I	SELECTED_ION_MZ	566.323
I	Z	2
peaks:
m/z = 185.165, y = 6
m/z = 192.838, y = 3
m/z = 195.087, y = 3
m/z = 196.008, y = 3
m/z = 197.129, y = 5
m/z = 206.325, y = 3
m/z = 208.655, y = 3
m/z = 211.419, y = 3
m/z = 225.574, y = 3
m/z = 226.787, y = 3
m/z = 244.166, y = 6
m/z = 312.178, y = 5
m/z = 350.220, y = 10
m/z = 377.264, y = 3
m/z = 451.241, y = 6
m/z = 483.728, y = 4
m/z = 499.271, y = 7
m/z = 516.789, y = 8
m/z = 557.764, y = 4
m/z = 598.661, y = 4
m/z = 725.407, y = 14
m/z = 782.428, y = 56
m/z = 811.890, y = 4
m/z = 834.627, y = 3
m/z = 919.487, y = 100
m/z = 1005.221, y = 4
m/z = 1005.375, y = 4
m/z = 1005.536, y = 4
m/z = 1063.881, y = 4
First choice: VLHGSNVIHR
Match probability: 99%
Close rivals: -
Elemental formula: C49H82N18O13
Share of listed intensity explained: 73%
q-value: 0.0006
Taxon: Saccharomyces cerevisiae
Observed mass: 1130.631 Da
Order not shown by the fragments: S5-I8, H9-R10
Labelled peaks: 312.178 (y2 +HR) | 725.407 (y6) | 782.428 (y7 +G) | 919.487 (y8 +H) | 516.789 (y9++ +L) | 350.220 (b3 +VLH) | 451.241 (y8-H2O++) | 185.165 (a2) | 195.087 (int. HG)

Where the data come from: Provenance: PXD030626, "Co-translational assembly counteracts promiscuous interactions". Sample source (organism): Saccharomyces cerevisiae. Experimental condition: material: affinity pull-down eluate. The peptides result from digestion with trypsin. Instrument | Orbitrap Fusion Lumos. Fragments with a clear isotope pattern were recalculated as singly charged ions.